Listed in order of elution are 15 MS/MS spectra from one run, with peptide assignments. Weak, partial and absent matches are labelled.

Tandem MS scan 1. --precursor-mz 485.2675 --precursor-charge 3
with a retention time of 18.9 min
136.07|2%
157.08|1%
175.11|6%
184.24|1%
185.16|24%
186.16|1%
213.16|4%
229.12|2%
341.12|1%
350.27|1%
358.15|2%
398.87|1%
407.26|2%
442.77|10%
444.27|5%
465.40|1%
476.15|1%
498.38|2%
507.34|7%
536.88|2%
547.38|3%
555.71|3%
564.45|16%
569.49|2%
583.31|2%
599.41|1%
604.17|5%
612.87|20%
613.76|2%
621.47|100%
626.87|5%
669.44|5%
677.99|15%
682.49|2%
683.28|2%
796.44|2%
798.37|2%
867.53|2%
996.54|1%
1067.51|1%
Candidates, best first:
#1 VINNEANVRPATR (99%)
Order taken from the database: A6-R9, P10-T12
Fragment ions: 175.11 -> y1, 185.16 -> a2, 213.16 -> b2, 442.77 -> y8(2+), 444.27 -> y4, 507.34 -> y9(2+), 564.45 -> y10(2+), 583.31 -> y5-17, 621.47 -> y11(2+), 677.99 -> y12(2+), 796.44 -> y7-17, 867.53 -> y8-17

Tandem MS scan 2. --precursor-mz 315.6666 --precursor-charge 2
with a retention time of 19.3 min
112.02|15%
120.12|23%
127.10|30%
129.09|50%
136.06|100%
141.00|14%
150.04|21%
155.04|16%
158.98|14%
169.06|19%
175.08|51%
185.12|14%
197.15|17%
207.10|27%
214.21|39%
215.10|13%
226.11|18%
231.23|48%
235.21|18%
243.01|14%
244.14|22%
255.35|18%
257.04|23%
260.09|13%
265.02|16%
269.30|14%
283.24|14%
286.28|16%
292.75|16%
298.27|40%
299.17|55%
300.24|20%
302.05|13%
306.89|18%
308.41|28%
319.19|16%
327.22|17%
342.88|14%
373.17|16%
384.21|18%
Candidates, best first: unassigned

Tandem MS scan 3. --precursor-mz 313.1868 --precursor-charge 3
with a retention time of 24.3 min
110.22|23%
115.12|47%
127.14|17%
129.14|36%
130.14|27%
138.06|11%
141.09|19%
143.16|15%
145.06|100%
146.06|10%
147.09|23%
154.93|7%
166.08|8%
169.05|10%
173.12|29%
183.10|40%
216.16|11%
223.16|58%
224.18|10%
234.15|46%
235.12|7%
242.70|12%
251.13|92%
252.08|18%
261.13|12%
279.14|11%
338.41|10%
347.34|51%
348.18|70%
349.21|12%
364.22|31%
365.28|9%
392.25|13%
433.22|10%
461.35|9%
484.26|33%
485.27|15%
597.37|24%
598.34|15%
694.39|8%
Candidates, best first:
#1 TAAPLHISK (98%)
Order taken from the database: T1-A2
Fragment ions: 110.22 -> Imm-H, 129.14 -> y1-18, 145.06 -> a2, 147.09 -> y1, 173.12 -> b2, 216.16 -> a3 or y2-18, 234.15 -> y2, 242.70 -> y4(2+), 347.34 -> y3, 348.18 -> y6(2+), 484.26 -> y4, 485.27 -> y4 iso1, 597.37 -> y5, 694.39 -> y6

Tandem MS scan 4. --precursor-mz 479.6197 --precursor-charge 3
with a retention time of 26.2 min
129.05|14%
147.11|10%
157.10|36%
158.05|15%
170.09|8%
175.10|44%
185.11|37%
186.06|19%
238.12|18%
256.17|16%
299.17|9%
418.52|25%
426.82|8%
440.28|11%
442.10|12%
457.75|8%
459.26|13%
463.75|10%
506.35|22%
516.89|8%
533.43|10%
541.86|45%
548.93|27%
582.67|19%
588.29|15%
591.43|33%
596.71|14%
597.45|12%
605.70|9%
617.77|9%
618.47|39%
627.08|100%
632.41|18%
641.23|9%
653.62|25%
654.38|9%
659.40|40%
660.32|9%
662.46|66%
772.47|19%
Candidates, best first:
#1 LAAVAPNREALRR (99%)
Order taken from the database: N7-R12
Fragment ions: 157.10 -> a2 or y1-18, 175.10 -> y1, 185.11 -> b2, 238.12 -> b3-18, 256.17 -> b3, 418.52 -> y11(3+), 442.10 -> y12(3+), 457.75 -> y7(2+), 506.35 -> y8(2+), 541.86 -> y9(2+), 591.43 -> y10(2+), 627.08 -> y11(2+), 662.46 -> y12(2+)

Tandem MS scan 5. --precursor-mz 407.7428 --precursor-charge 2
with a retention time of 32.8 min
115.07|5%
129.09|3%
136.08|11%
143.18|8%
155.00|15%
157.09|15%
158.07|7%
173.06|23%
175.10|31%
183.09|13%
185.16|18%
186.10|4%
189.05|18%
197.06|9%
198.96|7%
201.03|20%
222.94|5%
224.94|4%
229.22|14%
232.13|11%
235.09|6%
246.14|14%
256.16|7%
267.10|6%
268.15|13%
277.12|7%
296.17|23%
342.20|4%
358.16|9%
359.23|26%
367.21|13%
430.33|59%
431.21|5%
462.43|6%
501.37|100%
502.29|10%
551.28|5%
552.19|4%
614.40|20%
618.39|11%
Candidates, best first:
#1 EAIAAIAR (99%)
Order taken from the database: E1-A2
Fragment ions: 157.09 -> y1-18, 173.06 -> a2, 175.10 -> y1, 183.09 -> b2-18, 201.03 -> b2, 229.22 -> y2-17, 246.14 -> y2, 296.17 -> b3-18, 342.20 -> y3-17, 359.23 -> y3, 367.21 -> b4-18, 430.33 -> y4, 431.21 -> y4 iso1, 501.37 -> y5, 502.29 -> y5 iso1, 551.28 -> b6-18, 614.40 -> y6

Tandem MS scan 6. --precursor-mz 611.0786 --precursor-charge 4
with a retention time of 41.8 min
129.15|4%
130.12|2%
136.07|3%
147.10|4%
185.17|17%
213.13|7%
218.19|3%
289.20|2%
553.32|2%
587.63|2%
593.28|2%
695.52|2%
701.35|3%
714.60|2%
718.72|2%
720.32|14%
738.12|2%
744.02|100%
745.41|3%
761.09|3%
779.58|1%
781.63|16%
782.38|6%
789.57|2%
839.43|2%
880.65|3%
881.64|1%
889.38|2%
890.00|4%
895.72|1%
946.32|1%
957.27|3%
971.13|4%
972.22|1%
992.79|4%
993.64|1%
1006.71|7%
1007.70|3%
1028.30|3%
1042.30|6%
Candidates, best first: unassigned

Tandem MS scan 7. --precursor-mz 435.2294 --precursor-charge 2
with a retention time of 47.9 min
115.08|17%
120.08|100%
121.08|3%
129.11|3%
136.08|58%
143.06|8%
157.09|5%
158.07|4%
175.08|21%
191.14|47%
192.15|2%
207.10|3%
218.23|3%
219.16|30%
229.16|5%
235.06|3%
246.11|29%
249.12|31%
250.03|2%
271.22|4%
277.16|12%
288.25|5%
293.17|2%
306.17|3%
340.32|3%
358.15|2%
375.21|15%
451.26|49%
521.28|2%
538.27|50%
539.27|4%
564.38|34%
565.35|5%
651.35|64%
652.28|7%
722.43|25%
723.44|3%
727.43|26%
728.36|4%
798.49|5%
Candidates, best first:
#1 FALYEAR (98%)
Order taken from the database: none
Fragment ions: 136.08 -> Imm-Y, 157.09 -> y1-18, 175.08 -> y1, 191.14 -> a2, 219.16 -> b2, 229.16 -> y2-17, 246.11 -> y2, 358.15 -> y3-17, 375.21 -> y3, 521.28 -> y4-17, 538.27 -> y4, 539.27 -> y4 iso1, 651.35 -> y5, 652.28 -> y5 iso1, 722.43 -> y6, 723.44 -> y6 iso1

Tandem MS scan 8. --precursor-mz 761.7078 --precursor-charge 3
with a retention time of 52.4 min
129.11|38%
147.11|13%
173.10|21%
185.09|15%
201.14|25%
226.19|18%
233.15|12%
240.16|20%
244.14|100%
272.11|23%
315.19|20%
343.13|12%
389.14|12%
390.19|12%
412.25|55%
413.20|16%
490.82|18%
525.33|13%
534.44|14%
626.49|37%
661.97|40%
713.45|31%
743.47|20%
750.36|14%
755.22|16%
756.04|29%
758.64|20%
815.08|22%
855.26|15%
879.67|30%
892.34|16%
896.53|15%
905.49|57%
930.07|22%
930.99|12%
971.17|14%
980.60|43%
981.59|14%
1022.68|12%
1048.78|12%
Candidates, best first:
#1 [Gln->pyro-Glu]-QKGQTEIYRGAEYSTNMVPK (99%)
Order taken from the database: Q1-K2, G3-Q4, Y8-N16
Fragment ions: 129.11 -> y1-18, 147.11 -> y1, 226.19 -> y2-18, 240.16 -> b2, 244.14 -> y2, 343.13 -> y3, 713.45 -> b19(3+), 750.36 -> b7-18, 756.04 -> parent-18(3+), 758.64 -> y13(2+), 815.08 -> y14(2+), 879.67 -> y15(2+), 896.53 -> b16-18(2+), 905.49 -> b16(2+), 930.07 -> y16(2+), 971.17 -> b17(2+), 1022.68 -> y18(2+)

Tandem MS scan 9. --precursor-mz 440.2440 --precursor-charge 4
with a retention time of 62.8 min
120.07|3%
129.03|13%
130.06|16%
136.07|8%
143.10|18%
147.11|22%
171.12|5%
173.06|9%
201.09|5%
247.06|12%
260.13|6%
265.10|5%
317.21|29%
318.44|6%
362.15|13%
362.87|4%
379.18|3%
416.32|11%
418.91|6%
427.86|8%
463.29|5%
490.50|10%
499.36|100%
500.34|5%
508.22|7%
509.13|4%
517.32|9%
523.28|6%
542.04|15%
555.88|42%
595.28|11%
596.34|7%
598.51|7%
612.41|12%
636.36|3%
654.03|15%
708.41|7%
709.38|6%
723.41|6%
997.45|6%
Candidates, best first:
#1 EYSLNRHDLLTVGLK (90%)
Order taken from the database: E1-L4, N5-D8
Fragment ions: 129.03 -> y1-18, 130.06 -> y1-17, 136.07 -> Imm-Y, 147.11 -> y1, 247.06 -> b4(2+), 260.13 -> y2, 265.10 -> a2, 317.21 -> y3, 362.15 -> b3-18, 416.32 -> y4, 499.36 -> b8-18(2+) or y5-18, 508.22 -> b8(2+), 517.32 -> y5, 555.88 -> b9-18(2+), 612.41 -> y6-18 or b10-18(2+), 997.45 -> b8-18

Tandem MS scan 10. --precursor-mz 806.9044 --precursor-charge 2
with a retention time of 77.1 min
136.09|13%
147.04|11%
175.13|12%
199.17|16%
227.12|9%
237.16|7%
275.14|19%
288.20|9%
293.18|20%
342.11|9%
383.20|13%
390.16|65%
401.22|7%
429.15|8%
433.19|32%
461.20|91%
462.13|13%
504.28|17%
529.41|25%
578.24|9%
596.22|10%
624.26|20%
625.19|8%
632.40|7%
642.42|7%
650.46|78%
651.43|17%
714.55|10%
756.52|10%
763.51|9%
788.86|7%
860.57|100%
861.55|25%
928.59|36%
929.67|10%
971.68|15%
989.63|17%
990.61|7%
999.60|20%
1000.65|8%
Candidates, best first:
#1 [Gln->pyro-Glu]-QYDAYEPLPGLHVK (99%)
Order taken from the database: Q1-Y2, P9-L11, H12-V13
Fragment ions: 136.09 -> Imm-Y, 147.04 -> y1, 275.14 -> b2, 383.20 -> y3, 390.16 -> b3, 433.19 -> a4, 461.20 -> b4, 462.13 -> b4 iso1, 596.22 -> a5, 624.26 -> b5, 625.19 -> b5 iso1, 632.40 -> y6-18, 650.46 -> y6, 651.43 -> y6 iso1, 763.51 -> y7, 860.57 -> y8, 861.55 -> y8 iso1, 971.68 -> y9-18, 989.63 -> y9, 990.61 -> y9 iso1

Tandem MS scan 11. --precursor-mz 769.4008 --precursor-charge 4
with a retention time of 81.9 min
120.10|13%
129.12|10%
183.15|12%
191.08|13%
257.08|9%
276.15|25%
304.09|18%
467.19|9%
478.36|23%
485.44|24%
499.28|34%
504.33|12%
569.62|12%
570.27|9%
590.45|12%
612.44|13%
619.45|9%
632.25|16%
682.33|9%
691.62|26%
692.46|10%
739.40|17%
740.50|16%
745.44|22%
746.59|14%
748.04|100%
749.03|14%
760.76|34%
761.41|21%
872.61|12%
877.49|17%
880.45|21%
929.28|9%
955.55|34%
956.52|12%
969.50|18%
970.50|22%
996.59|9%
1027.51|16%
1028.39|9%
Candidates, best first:
#1 VSGYVDKVFVGENQNVQAGQPLLQIDTR (90%)
Order taken from the database: V1-G19, P21-L22, I25-D26, T27-R28
Fragment ions: 120.10 -> Imm-F, 276.15 -> y2, 478.36 -> y8(2+) or a5, 504.33 -> y4, 632.25 -> y5, 745.44 -> y6, 746.59 -> y6 iso1, 955.55 -> y8, 956.52 -> y8 iso1, 996.59 -> b19(2+)

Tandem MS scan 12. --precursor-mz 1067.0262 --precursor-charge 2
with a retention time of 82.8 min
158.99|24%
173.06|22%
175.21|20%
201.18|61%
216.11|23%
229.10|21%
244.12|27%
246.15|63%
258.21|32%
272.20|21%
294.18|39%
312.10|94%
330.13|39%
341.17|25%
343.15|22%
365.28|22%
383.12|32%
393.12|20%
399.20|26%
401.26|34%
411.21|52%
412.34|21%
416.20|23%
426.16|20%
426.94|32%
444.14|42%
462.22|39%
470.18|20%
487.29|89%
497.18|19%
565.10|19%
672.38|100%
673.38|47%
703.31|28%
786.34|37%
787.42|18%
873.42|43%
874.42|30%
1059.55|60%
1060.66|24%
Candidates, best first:
#1 EVTVASGTTDIWSNPITDAR (90%)
Order taken from the database: E1-V2, V4-I11, P15-I16, T17-D18
Fragment ions: 158.99 -> Imm-W, 175.21 -> y1, 201.18 -> a2, 229.10 -> b2, 246.15 -> y2, 312.10 -> b3-18, 330.13 -> b3, 343.15 -> y3-18, 401.26 -> a4, 411.21 -> b4-18, 462.22 -> y4, 672.38 -> y6, 673.38 -> y6 iso1, 786.34 -> y7, 787.42 -> y7 iso1, 873.42 -> y8, 874.42 -> y8 iso1, 1059.55 -> y9, 1060.66 -> y9 iso1

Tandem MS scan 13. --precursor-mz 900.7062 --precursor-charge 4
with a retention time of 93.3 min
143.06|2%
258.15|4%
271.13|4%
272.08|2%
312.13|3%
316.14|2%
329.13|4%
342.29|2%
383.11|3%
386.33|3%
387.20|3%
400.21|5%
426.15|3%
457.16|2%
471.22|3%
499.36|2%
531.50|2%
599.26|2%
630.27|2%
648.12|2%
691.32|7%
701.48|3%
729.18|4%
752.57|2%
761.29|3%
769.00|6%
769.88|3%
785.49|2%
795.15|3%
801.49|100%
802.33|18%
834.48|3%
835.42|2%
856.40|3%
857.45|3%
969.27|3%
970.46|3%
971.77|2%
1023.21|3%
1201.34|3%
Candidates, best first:
#1 AAQEAGADAALMVPPYYNRPSQEGIALHFAELAK (90%)
Order taken from the database: G6-A7, D8-A10, L11-V13, P14-K34
Fragment ions: 143.06 -> b2, 271.13 -> b3, 383.11 -> b4-17, 400.21 -> b4, 471.22 -> b5, 599.26 -> b7, 801.49 -> y21(3+), 856.40 -> b10, 1201.34 -> y21(2+)

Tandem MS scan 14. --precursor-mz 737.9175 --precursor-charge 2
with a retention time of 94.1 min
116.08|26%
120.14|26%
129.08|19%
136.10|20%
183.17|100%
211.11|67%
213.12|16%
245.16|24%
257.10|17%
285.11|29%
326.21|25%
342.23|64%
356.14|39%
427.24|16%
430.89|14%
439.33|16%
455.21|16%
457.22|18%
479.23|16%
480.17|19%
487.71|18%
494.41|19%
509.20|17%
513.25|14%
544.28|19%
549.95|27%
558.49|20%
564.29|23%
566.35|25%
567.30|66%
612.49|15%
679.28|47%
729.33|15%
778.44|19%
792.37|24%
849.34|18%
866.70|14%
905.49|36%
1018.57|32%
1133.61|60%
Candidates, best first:
#1 VGQAVAEHILDPIL (99%)
Order taken from the database: V1-Q3, A6-H8
Fragment ions: 129.08 -> a2, 245.16 -> y2, 257.10 -> a3, 285.11 -> b3, 342.23 -> y3, 356.14 -> b4, 427.24 -> a5, 439.33 -> y4-18, 455.21 -> b5, 457.22 -> y4, 509.20 -> b6-17, 567.30 -> b11(2+), 792.37 -> b8, 905.49 -> b9, 1018.57 -> b10, 1133.61 -> b11

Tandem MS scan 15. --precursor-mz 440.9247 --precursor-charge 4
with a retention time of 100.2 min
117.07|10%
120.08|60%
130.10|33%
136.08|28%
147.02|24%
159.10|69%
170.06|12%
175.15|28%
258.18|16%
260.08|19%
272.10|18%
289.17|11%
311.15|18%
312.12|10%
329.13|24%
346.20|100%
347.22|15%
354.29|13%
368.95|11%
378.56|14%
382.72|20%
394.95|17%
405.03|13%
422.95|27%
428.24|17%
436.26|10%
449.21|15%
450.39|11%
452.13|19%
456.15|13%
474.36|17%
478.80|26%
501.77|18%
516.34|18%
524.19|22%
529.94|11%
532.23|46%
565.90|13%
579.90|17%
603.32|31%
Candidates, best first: no reliable match

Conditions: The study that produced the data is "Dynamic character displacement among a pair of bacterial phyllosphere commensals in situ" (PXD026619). The study covers Rhizobium sp. Leaf68 and Sphingomonas sp. Leaf257. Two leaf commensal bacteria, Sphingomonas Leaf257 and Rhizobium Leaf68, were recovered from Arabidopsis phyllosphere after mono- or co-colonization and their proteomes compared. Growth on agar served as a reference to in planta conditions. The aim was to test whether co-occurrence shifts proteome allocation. The digest was prepared with trypsin. Instrument and fragmentation method: Orbitrap Fusion, HCD. Expect fragment mass errors of up to 0.5 m/z.